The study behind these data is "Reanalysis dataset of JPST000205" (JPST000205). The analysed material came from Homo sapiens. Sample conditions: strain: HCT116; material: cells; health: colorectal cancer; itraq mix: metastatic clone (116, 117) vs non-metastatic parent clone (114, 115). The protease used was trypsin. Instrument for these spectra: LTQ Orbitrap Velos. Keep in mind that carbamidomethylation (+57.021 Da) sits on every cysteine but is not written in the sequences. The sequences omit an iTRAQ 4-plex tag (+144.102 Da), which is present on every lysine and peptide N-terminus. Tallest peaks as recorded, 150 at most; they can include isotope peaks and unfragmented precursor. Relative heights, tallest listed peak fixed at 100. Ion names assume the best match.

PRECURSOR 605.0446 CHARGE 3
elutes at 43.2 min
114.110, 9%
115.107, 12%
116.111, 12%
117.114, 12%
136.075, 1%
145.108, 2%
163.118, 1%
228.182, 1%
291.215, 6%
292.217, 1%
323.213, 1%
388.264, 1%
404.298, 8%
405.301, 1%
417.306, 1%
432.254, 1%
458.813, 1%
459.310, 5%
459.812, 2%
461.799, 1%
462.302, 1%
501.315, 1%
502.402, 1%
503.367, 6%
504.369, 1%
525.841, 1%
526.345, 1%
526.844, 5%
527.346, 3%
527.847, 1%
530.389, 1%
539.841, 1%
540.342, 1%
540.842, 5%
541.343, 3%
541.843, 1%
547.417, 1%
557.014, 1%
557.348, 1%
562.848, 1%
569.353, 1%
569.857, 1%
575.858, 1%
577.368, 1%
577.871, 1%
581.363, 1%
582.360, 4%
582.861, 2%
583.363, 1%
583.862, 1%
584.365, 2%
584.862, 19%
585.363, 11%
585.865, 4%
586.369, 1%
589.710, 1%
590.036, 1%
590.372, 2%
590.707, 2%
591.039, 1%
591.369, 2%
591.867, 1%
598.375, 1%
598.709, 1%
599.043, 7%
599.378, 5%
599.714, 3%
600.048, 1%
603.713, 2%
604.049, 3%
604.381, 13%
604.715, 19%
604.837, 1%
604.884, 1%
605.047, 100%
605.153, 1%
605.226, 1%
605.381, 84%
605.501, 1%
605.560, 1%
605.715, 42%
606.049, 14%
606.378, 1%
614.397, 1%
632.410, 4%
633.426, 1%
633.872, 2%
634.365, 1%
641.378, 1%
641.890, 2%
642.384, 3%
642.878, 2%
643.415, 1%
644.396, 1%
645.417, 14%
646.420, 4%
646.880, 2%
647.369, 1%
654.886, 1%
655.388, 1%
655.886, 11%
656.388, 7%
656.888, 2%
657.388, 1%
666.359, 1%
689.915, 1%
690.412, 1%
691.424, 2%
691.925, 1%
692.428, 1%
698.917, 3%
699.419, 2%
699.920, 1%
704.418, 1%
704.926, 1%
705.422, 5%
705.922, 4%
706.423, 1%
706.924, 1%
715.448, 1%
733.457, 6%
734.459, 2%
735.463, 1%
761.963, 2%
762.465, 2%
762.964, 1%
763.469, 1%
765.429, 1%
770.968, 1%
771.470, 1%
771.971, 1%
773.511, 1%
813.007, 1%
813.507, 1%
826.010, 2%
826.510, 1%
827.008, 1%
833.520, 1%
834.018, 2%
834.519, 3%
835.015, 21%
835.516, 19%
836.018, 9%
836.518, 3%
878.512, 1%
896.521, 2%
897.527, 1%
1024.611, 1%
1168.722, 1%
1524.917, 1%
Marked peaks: 291.215 (y1); 404.298 (y2); 503.367 (y3); 632.410 (y4); 733.457 (y5); 896.521 (y6); 1168.722 (y7); 584.862 (y7^2); 698.917 (y9^2); 417.306 (b1); 530.389 (b2); 645.417 (b3); 323.213 (b3^2); 459.310 (b4^2); 540.842 (b5^2); 655.886 (b7^2); 705.422 (b8^2); 761.963 (b9^2); 614.397 (y4-H2O); 715.448 (y5-H2O); 878.512 (y6-H2O); 575.858 (y7-H2O^2); 689.915 (y9-H2O^2); 582.360 (b6-H2O^2); 646.880 (b7-H2O^2); 647.369 (b7-NH3^2); 599.043 (precursor-H2O^3); 605.047 (precursor^3); 501.315 (int. IDK); 666.359 (int. KYTE); 136.075 (immonium Y); 145.108 (cleaved tag); 114.110 (tag reporter); 115.107 (tag reporter); 116.111 (tag reporter); 117.114 (tag reporter); 292.217 (y1 M+1); 405.301 (y2 M+1); 459.812 (b4^2 M+1); 504.369 (y3 M+1); 541.343 (b5^2 M+1); 541.843 (b5^2 M+2); 582.861 (b6-H2O^2 M+1); 583.363 (b6-H2O^2 M+2); 583.862 (b6-H2O^2 M+3); 585.363 (y7^2 M+1); 585.865 (y7^2 M+2); 586.369 (y7^2 M+3); 599.378 (precursor-H2O^3 M+1); 599.714 (precursor-H2O^3 M+2); 600.048 (precursor-H2O^3 M+3); 605.381 (precursor^3 M+1); 605.715 (precursor^3 M+2); 606.049 (precursor^3 M+3); 646.420 (b3 M+1); 656.388 (b7^2 M+1); 656.888 (b7^2 M+2); 657.388 (b7^2 M+3); 690.412 (y9-H2O^2 M+1); 699.419 (y9^2 M+1); 699.920 (y9^2 M+2); 705.922 (b8^2 M+1); 706.423 (b8^2 M+2); 706.924 (b8^2 M+3); 734.459 (y5 M+1); 735.463 (y5 M+2); 762.465 (b9^2 M+1); 762.964 (b9^2 M+2); 763.469 (b9^2 M+3); 897.527 (y6 M+1)
Call: KIDKYTEVLK (confidence 99%)
Modifications: only the fixed ones | Elemental formula: C73[13C]12H145N17[15N]4O21 | Monoisotopic mass: 1812.1208 Da | Mass error: -4.9 ppm | Backbone bonds with an ion: 9 of 9 | Protein: Large ribosomal subunit protein uL13 (RPL13A, P40429) | Protein positions: 188-197 | Species: Homo sapiens